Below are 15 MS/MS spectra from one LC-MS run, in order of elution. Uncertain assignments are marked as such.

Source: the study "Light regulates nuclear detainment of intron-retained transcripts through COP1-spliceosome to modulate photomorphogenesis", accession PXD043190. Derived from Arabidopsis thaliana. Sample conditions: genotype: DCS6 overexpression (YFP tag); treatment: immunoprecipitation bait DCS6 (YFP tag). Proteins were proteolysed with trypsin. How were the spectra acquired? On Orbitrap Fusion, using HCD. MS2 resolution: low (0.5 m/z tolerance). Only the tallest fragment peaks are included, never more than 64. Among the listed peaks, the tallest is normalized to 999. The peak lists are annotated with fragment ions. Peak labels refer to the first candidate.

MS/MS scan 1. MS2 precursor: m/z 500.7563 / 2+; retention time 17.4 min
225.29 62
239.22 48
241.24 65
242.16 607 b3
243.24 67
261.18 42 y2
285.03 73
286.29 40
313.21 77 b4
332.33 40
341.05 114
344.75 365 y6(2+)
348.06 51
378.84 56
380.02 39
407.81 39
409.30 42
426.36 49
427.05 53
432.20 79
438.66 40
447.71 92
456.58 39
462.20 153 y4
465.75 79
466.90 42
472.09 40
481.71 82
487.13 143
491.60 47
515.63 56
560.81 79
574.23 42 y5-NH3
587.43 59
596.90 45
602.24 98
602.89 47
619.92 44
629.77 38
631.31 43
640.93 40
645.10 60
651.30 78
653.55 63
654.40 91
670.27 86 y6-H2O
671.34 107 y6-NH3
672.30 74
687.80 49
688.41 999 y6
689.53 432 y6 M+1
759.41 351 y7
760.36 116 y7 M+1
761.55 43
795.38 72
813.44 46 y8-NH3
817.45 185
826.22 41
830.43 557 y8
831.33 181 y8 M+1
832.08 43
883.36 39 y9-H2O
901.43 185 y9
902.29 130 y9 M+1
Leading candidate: VAAAPENSNK
Certainty: 99%
Modified residues: none
Cleavages seen: 6 of 9
Measured neutral mass: 999.498 Da
Stretches of unproven order: P5-E6, N7-S8, N9-K10

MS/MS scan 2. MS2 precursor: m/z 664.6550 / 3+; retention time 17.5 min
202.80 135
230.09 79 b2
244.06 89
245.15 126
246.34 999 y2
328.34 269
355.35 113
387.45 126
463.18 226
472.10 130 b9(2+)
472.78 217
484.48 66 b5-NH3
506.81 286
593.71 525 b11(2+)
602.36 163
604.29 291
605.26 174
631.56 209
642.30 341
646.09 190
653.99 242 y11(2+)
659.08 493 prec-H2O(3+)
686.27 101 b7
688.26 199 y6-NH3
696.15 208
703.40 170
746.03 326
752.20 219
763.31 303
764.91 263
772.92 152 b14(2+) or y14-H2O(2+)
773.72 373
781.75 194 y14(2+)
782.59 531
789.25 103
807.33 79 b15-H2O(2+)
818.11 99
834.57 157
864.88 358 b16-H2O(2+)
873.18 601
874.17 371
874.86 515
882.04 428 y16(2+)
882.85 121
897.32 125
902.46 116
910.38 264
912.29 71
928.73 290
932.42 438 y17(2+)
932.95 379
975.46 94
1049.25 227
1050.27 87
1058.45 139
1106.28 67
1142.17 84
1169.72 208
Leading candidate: KTEAAANKENETQESDVK
Certainty: 90%
Modified residues: none
Cleavages seen: 7 of 17
Measured neutral mass: 1990.943 Da
Stretches of unproven order: E3-A4, A5-N7, K8-E9, N10-E11, T12-D16, V17-K18

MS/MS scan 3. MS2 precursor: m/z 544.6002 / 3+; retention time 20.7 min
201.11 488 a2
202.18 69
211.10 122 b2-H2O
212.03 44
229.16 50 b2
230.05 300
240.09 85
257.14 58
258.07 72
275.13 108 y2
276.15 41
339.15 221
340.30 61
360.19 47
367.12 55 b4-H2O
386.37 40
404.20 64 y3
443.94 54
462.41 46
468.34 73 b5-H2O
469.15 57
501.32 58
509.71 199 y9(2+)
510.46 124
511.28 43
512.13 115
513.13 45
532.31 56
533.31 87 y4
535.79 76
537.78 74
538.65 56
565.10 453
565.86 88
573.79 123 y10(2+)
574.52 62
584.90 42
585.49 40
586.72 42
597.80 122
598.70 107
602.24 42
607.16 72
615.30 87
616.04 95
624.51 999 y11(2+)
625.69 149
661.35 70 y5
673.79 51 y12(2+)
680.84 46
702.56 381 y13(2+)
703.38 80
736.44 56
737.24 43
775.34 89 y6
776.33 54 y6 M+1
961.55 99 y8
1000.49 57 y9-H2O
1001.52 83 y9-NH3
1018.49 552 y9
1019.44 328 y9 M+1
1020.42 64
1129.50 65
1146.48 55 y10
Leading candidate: EVGVTQGGENQEEKK
Certainty: 99%
Modified residues: none
Cleavages seen: 11 of 14
Measured neutral mass: 1630.779 Da
Stretches of unproven order: E1-V2, G8-E9

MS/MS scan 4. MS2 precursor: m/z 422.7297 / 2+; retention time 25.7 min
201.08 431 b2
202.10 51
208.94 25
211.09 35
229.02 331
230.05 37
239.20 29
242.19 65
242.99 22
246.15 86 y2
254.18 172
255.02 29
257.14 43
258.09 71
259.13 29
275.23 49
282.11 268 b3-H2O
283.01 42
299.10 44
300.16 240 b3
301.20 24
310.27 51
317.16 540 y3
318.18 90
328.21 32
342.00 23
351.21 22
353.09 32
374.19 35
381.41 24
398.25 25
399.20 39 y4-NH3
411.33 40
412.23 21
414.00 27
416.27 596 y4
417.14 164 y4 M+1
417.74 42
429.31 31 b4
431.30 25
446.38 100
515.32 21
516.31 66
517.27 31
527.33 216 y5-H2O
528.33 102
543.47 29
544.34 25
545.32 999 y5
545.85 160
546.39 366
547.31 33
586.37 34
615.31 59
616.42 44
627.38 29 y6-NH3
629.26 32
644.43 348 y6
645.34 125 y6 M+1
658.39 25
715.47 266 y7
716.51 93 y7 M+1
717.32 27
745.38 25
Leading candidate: EAVEVAAR
Certainty: 99%
Modified residues: none
Cleavages seen: 6 of 7
Measured neutral mass: 843.445 Da
Stretches of unproven order: A7-R8

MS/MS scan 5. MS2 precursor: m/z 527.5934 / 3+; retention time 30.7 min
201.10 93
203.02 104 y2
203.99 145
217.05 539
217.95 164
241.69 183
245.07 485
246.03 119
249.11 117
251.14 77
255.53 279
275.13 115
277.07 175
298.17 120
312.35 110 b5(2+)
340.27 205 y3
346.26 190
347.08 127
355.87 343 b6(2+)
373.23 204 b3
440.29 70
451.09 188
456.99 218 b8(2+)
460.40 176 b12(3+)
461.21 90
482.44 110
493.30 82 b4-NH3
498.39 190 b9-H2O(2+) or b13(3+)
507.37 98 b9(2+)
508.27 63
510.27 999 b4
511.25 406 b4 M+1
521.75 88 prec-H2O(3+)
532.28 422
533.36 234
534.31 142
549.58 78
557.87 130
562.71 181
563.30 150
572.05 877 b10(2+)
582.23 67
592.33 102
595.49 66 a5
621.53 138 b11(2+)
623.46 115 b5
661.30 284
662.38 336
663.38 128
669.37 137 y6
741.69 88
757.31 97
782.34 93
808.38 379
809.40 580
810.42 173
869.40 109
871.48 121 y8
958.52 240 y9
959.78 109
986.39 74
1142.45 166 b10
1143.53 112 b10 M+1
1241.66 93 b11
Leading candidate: RSEHISSDTEVHLA
Certainty: 99%
Modified residues: none
Cleavages seen: 9 of 13
Measured neutral mass: 1579.758 Da
Stretches of unproven order: R1-E3, S7-D8, L13-A14

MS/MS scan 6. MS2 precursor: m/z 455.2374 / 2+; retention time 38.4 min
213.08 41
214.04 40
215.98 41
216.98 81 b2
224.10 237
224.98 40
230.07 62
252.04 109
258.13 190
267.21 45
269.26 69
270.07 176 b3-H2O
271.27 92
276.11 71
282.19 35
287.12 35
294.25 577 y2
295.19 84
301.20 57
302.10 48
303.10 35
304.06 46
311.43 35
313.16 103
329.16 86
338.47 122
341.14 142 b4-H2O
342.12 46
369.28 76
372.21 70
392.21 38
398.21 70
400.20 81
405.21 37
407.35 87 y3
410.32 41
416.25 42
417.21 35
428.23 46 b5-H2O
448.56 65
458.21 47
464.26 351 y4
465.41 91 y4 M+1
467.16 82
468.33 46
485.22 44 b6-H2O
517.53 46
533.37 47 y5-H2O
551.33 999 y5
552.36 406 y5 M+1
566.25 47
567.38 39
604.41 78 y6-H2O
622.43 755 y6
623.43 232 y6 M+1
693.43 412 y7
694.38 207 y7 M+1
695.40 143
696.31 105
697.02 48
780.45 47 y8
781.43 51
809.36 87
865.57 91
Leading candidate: ESAASGLFK
Certainty: 99%
Modified residues: none
Cleavages seen: 7 of 8
Measured neutral mass: 908.460 Da
Stretches of unproven order: F8-K9

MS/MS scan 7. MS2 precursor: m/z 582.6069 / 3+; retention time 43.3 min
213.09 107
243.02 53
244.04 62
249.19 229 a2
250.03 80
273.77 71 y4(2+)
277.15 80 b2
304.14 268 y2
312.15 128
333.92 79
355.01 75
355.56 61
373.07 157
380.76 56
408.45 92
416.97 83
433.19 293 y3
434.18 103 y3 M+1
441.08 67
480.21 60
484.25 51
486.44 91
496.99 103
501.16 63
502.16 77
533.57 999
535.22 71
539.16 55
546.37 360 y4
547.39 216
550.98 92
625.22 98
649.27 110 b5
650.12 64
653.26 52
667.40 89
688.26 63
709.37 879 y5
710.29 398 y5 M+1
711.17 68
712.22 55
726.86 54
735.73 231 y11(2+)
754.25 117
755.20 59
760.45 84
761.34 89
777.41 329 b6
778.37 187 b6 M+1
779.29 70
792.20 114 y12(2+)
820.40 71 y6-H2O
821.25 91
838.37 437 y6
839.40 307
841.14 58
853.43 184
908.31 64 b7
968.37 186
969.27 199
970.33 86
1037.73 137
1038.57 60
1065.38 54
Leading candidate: YLKEDQMEYIEER
Certainty: 50%
Other possibilities: YLKEDQMEYLEER (confidence 50%)
The sequence fits with Ile and with Leu.
Measured neutral mass: 1744.799 Da

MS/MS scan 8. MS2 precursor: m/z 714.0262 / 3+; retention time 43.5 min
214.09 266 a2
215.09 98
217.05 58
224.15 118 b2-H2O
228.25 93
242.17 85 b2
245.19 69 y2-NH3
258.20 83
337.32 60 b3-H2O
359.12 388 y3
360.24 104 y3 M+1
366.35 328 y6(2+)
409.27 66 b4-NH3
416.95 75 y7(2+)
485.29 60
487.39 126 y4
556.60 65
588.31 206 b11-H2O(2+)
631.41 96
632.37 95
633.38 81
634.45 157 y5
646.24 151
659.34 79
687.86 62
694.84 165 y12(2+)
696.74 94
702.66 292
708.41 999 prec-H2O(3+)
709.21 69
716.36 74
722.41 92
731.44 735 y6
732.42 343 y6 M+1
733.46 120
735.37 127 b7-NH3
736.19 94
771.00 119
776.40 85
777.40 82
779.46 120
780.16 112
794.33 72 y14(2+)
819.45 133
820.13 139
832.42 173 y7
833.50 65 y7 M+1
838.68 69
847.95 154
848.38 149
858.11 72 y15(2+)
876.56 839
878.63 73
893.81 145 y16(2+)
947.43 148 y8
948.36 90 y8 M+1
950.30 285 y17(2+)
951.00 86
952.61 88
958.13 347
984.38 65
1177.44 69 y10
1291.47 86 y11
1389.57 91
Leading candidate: QIIAKPTPNDDDTPFQPSR
Certainty: 99%
Modified residues: none
Cleavages seen: 13 of 18
Measured neutral mass: 2139.057 Da
Stretches of unproven order: Q1-I2, P6-T7, P17-R19

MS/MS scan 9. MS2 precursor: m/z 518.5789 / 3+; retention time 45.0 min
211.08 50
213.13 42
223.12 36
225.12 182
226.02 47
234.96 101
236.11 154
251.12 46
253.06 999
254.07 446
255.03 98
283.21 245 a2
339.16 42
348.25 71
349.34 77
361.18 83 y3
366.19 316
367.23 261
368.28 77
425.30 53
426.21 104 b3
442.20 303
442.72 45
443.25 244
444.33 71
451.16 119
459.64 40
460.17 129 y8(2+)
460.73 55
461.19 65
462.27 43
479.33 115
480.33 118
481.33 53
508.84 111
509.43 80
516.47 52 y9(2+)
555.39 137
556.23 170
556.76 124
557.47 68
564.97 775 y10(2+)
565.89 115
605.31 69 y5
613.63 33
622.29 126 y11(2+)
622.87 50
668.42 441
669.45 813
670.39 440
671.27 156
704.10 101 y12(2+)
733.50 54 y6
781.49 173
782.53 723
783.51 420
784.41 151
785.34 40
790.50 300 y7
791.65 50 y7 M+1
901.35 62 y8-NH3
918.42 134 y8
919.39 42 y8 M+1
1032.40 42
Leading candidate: FYDPLQGKEDADR
Certainty: 99%
Modified residues: none
Cleavages seen: 9 of 12
Measured neutral mass: 1552.715 Da
Stretches of unproven order: E9-D10, A11-R13

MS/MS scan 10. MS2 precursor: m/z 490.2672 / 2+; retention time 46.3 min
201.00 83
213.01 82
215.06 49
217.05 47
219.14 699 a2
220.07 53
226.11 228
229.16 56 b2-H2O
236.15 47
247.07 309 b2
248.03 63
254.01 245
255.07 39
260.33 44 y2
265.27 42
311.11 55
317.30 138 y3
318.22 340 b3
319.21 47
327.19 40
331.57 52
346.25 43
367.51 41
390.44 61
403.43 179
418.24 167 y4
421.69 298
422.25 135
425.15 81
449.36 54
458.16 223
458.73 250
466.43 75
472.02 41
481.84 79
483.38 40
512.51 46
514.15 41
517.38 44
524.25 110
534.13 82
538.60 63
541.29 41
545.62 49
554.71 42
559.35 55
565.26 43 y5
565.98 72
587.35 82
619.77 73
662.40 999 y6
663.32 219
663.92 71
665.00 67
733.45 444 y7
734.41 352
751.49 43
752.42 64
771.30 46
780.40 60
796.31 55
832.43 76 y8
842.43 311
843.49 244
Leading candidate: M[Oxidation]VAPFTGLK
Certainty: 99%
Modified residues: oxidation on M1
Cleavages seen: 7 of 8
Measured neutral mass: 978.520 Da
Stretches of unproven order: L8-K9

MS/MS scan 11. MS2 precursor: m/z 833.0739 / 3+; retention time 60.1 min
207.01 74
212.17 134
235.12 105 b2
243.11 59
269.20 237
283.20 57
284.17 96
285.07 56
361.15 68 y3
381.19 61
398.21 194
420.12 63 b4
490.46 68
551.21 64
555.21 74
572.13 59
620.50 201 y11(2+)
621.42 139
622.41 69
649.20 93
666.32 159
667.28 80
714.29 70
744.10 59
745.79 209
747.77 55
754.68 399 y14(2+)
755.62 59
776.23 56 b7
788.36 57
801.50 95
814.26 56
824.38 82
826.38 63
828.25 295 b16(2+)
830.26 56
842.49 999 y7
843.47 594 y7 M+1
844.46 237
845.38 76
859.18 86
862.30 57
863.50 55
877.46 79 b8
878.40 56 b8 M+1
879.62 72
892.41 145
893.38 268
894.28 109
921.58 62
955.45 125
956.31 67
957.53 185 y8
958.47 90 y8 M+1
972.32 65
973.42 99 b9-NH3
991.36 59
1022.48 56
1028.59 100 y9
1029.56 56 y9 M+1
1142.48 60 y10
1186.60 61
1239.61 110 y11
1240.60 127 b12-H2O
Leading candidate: SFANQNNTIPGNPNADPPTWTLK
Certainty: 99%
Modified residues: none
Cleavages seen: 11 of 22
Measured neutral mass: 2496.200 Da
Stretches of unproven order: S1-F2, A3-N4, Q5-N7, P10-N12, P17-W20, T21-K23

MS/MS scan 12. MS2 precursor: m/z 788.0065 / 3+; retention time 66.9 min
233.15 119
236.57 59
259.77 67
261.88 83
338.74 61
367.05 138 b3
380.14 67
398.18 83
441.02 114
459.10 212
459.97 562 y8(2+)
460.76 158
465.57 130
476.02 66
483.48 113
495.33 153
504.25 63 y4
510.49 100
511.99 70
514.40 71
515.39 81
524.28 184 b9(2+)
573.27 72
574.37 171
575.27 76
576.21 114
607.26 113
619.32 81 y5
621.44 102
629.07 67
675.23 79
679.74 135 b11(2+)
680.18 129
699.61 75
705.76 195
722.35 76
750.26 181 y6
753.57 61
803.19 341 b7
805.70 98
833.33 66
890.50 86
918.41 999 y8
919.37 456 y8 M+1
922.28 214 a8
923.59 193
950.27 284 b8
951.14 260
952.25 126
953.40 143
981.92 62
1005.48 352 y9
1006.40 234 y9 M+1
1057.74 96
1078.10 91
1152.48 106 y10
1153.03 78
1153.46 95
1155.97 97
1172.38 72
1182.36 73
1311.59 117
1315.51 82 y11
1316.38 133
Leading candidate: DNHGSYEFPYFSPAMDETVR
Certainty: 99%
Modified residues: none
Cleavages seen: 10 of 19
Measured neutral mass: 2360.998 Da
Stretches of unproven order: D1-H3, G4-E7, P13-A14, E17-R20

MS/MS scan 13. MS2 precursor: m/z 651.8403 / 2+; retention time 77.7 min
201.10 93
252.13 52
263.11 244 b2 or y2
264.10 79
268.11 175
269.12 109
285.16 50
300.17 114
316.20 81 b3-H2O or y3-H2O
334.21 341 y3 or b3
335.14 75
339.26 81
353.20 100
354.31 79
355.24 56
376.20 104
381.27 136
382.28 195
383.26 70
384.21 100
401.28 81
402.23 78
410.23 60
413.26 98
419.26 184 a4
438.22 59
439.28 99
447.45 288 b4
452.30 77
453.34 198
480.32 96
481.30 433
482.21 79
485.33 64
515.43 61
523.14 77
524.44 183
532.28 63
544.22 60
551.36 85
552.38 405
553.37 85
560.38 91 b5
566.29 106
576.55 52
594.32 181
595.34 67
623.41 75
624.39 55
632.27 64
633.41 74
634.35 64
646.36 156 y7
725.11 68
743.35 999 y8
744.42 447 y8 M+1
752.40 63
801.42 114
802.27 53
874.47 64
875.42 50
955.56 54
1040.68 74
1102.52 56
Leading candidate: FDAILPPGTGAIM
Certainty: 95%
Modified residues: none
Cleavages seen: 3 of 12
Measured neutral mass: 1301.666 Da
Stretches of unproven order: F1-I4, P7-M13

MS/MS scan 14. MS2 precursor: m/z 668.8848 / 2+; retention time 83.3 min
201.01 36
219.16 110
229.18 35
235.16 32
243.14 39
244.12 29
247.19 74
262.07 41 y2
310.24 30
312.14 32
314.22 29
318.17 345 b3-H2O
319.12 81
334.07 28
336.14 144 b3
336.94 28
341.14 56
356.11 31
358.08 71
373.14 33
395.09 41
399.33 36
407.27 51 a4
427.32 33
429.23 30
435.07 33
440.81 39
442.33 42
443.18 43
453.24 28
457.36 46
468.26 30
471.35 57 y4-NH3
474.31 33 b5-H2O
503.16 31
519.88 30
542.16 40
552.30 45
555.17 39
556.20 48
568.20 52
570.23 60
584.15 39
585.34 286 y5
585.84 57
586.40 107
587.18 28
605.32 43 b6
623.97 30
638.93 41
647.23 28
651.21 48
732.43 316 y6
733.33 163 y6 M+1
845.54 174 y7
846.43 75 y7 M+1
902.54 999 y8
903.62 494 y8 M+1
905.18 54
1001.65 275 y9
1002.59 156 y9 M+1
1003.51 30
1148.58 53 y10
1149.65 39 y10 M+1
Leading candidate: TSFVGLFPLLSR
Certainty: 99%
Modified residues: none
Cleavages seen: 7 of 11
Measured neutral mass: 1335.755 Da
Stretches of unproven order: T1-S2, P8-L10, S11-R12

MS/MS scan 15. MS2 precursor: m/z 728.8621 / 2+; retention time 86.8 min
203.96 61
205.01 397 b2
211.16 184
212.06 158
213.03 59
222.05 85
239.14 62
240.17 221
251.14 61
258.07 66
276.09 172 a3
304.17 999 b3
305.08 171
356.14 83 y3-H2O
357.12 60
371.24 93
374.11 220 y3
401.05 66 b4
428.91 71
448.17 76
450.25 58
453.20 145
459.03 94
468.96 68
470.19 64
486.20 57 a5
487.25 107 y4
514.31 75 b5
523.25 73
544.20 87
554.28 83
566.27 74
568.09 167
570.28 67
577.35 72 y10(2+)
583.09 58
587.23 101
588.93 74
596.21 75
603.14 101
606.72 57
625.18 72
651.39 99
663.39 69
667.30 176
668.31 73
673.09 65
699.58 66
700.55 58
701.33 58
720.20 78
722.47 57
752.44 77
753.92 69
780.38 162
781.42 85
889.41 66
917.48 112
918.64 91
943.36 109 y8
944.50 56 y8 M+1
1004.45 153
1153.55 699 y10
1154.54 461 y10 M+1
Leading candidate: M[Oxidation]GVPLLEDVLHSM
Certainty: 99%
Modified residues: oxidation on M1
Cleavages seen: 6 of 12
Measured neutral mass: 1455.710 Da
Stretches of unproven order: M1-G2, L6-V9, H11-M13